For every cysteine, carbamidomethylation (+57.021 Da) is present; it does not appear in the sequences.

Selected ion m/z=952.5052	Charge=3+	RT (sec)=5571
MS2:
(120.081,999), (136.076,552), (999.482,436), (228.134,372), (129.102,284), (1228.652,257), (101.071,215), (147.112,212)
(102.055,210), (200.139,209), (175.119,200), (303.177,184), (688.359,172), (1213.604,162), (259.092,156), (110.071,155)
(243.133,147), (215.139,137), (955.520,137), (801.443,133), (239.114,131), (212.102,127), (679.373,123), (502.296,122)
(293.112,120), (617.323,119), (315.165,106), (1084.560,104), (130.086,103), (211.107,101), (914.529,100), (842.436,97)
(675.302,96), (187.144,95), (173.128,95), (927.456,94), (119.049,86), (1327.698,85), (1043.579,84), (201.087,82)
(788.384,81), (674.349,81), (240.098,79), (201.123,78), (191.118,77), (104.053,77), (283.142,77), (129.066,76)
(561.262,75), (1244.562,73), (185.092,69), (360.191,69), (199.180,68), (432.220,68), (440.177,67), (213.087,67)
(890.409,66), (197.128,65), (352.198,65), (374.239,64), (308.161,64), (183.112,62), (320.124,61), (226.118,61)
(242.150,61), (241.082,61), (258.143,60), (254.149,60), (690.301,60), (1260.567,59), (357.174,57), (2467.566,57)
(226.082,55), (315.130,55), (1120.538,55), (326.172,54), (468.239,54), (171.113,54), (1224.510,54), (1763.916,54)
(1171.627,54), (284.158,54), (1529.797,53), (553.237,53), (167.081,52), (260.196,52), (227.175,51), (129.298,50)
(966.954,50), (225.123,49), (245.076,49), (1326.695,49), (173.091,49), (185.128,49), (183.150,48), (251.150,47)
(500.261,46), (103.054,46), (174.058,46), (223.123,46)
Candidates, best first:
- THLIDVYLEELTTVGGAELLADQNLK, secure, 99%
Mods: none | Elemental formula: C127H207N31O43 | Precursor error: -0.9 ppm | Intensity explained: 37% | Protein: Ribosomal RNA processing protein 1 homolog B (Rrp1b, Q91YK2) | Position in protein: 166-191 | Taxon: Mus musculus | Neutral mass: 2854.494 Da
Fragment matches: y1 (147.112) | y2 (260.196) | y3 (374.239) | y4 (502.296) | y5 (617.323) | y6 (688.359) | y7 (801.443) | y8 (914.529) | y9 (1043.579) | y11 (1171.627) | y12 (1228.652) | y15 (1529.797) | b2 (239.114) | b3 (352.198) | b6 (679.373) | b7 (842.436) | b8 (955.520) | b9 (1084.560) | b10 (1213.604) | b11 (1326.695) | y1-H2O (129.102) | y1-NH3 (130.086) | TVG internal (258.143) | ADQ internal (315.130) | TVGG internal (315.165) | immonium Q (101.071) | immonium E (102.055) | immonium H (110.071) | immonium Y (136.076)

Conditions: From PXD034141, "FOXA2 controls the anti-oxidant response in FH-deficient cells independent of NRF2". Sample origin: Mus musculus. Recorded for this sample: strain: Fh1-/- clone 1 cell line; material: cells; genotype: Fh1 knockout; time: 48 hours culture; extract: RIME immunoprecipitation, on-bead tryptic digest. Cleavage enzyme: trypsin. Peptides were fragmented with HCD and the spectra were recorded on Q Exactive HF.